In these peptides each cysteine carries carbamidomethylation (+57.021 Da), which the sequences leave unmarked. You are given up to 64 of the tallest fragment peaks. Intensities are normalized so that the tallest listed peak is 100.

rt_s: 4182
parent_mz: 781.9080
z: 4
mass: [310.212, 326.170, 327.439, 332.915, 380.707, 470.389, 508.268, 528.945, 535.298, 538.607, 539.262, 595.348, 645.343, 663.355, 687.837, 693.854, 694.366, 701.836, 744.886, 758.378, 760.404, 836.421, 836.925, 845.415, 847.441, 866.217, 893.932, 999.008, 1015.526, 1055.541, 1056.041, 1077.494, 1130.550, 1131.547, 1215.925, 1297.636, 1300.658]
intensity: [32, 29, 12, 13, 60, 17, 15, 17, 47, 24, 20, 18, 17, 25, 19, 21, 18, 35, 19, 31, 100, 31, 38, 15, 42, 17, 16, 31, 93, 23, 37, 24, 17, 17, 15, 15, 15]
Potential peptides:
- IPIDPAIRDGGDTGHPIVVADPASPQAAAFR	90%
PTMs: none | Precursor error: -2.3 ppm | Matched intensity: 56% | Backbone bonds with an ion: 8 of 30 | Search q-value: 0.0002 | Protein: Iron-sulfur cluster carrier protein (mrp, A0A0K2GD16) | Protein positions: 227-257 | Taxon: Nitrospira moscoviensis | Precursor neutral mass: 3123.603 Da | Residues the ladder does not order: I1-H15, P16-V18, V19-A20, P22-A23, A27-R31
Marked peaks:
760.40 y7
1015.53 y10
380.71 y7 2+
535.30 y5
847.44 y8
1056.04 b21 2+ 13C
310.21 internal PIV
758.38 b15 2+
326.17 internal PID
663.36 y6
1055.54 b21 2+
1131.55 y11 13C
1130.55 y11
1300.66 y13
508.27 y10 2+

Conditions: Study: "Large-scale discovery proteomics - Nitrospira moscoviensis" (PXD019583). Source organism: Nitrospira moscoviensis. The sample: run type: fraction series; strain: M-1; genome: NZ_CP011801.1; material: cells; medium: NOB mineral salts medium with nitrite; setting: membrane bioreactor, steady state; extract: soluble protein fraction, high pH reversed-phase fractionated; fraction: high pH fraction 5. Proteins were subjected to digestion with trypsin. The instrument was Q Exactive.